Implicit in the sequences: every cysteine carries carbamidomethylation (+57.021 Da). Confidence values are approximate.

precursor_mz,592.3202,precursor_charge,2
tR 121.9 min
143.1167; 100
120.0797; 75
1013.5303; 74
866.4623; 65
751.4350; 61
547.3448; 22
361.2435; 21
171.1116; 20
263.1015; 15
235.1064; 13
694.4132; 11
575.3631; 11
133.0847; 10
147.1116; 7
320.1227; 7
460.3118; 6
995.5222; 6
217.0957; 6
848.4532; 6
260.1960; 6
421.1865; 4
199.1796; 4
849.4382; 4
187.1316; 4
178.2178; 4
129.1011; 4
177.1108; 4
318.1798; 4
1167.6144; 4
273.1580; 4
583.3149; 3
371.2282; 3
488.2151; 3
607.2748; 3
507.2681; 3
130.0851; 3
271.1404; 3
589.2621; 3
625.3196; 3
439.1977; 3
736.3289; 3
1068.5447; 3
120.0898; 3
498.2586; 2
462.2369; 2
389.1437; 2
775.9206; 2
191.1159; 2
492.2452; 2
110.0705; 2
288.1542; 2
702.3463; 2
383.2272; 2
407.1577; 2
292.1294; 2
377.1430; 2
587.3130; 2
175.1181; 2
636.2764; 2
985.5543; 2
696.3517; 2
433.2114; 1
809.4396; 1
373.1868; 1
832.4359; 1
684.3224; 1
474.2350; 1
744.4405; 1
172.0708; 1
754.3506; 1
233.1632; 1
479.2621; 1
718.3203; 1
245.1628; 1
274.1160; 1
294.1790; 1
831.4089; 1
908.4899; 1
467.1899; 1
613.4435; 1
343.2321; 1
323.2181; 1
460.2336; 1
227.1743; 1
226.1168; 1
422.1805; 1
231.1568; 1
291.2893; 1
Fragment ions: 120.08 [imm. F] | 129.10 [y1-H2O] | 130.09 [y1-NH3] | 143.12 [a2] | 147.11 [y1] | 171.11 [b2] | 217.10 [internal FS-H2O] | 235.11 [internal FS] | 260.20 [y2] | 263.10 [internal FN[+0.9840]] | 274.12 [internal GFS-H2O] | 288.15 [internal SVT] | 292.13 [internal GFS] | 318.18 [b3] | 320.12 [internal FN[+0.9840]G] | 343.23 [y3-H2O] | 361.24 [y3] | 407.16 [internal N[+0.9840]GFS] | 433.21 [b4] | 460.31 [y4] | 467.19 [internal FN[+0.9840]GF] | 498.26 [y9-H2O++] | 507.27 [y9++] | 547.34 [y5] | 583.31 [precursor-H2O++] | 694.41 [y6] | 751.44 [y7] | 848.45 [y8-H2O] | 849.44 [y8-NH3] | 866.46 [y8] | 995.52 [y9-H2O] | 1013.53 [y9]
Leading candidate: GIFN[+0.9840]GFSVTLK
Estimated probability: 99%
Monoisotopic mass: 1182.6285 Da
Precursor mass error: -2.2 ppm
Bond coverage: 9 of 10
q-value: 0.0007
From protein: Solute carrier family 25 member 3 (SLC25A3, Q00325)
Location: 102-112
Species: Homo sapiens
Stretches of unproven order: G1-I2

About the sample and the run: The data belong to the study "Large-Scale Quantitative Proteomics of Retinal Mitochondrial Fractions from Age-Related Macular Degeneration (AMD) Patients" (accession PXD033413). The sample derives from Homo sapiens. Digested with trypsin. Instrument of acquisition: Orbitrap Fusion Lumos.